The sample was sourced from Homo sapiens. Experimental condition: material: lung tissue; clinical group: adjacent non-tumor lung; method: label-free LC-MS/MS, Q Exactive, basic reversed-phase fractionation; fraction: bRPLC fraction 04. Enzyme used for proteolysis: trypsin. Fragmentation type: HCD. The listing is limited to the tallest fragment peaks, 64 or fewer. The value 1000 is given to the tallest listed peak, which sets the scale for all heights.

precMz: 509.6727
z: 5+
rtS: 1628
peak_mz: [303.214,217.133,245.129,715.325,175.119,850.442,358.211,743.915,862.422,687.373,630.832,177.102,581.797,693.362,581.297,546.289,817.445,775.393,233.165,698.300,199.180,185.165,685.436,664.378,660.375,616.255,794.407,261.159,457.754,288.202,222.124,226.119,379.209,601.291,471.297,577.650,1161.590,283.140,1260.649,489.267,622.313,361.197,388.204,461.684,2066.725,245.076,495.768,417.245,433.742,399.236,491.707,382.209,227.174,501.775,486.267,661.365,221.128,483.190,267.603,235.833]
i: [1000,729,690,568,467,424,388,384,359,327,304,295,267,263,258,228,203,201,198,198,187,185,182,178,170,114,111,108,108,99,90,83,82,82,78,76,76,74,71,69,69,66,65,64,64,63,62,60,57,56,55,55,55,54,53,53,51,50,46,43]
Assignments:
175.12  y1 +R
303.21  y2 +K
660.38  y5 +LED
775.39  y6 +D
388.20  y6^2
862.42  y7 +S
495.77  y8^2 +K
1161.59  y10 +GN
581.30  y10^2
1260.65  y11 +V
630.83  y11^2
687.37  y12^2 +L
743.92  y13^2 +L
817.45  y14^2 +F
577.65  y15^3 +P
601.29  b5
715.33  b6 +N
622.31  y11-17^2
698.30  b6-17
199.18  internal LL-28
217.13  internal PF-28
227.17  internal LL
233.17  internal FL-28
245.08  internal ED
245.13  internal PF
261.16  internal FL
358.21  internal PFL
399.24  internal VGNK
471.30  internal PFLL
581.80  y10^2 iso1
Matches:
1. VKEDENVPFLLVGNKSDLEDKR, probability 0.99
Modifications: none; Molecular formula: C111H182N30O38; Error: +1.6 ppm; Protein: Ras-related protein Ral-A (RALA, P11233); Residues: 114-135; Protein's organism: Homo sapiens